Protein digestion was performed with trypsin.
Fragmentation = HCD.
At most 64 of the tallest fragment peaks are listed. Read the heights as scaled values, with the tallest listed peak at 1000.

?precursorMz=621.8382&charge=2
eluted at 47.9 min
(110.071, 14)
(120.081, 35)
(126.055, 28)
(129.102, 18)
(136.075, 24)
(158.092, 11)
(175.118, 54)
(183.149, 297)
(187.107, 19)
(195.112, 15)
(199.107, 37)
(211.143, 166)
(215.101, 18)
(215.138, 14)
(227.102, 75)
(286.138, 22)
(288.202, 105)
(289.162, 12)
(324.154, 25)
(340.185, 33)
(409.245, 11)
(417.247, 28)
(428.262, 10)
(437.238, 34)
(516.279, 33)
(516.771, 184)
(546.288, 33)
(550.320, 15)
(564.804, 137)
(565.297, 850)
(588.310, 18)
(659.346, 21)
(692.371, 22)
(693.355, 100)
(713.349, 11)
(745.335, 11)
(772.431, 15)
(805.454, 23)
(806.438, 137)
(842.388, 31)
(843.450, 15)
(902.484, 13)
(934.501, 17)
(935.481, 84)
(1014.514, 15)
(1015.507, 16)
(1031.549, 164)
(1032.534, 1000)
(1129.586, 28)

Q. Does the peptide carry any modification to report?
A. Yes. To report: deamidation on Q8.

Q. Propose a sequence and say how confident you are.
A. LPPELFEQ(+0.98)LR 99%

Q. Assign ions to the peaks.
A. 1032.534 y8+; 565.297 y9++; 183.149 a2+; 516.771 y8++; 211.143 b2+; 806.438 y6+; 288.202 y2+; 693.355 y5+; 935.481 y7+; 227.102 internal PE; 175.118 y1+; 199.107 internal PE-CO; 120.081 F immonium; 437.238 b4+; 546.288 y4+; 340.185 internal PEL; 417.247 y3+; 1129.586 y9+; 324.154 internal PPE; 1015.507 y8-NH3+; 550.320 b5+; 195.112 internal PP; 1014.514 y8-H2O+; 745.335 internal PELFEQ(+0.98); 409.245 a4+; 713.349 internal PPELFE; 158.092 y1-NH3+

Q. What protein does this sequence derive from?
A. UNC5C-like protein (UNC5CL, Q8IV45), residues 408 to 417.

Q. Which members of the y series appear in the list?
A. y1, y2, y3, y4, y5, y6, y7, y8 and y9.

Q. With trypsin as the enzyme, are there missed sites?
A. No, none.

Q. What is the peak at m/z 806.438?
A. m/z 806.438: y6+, the last 6 residues (LFEQLR), charge 1+.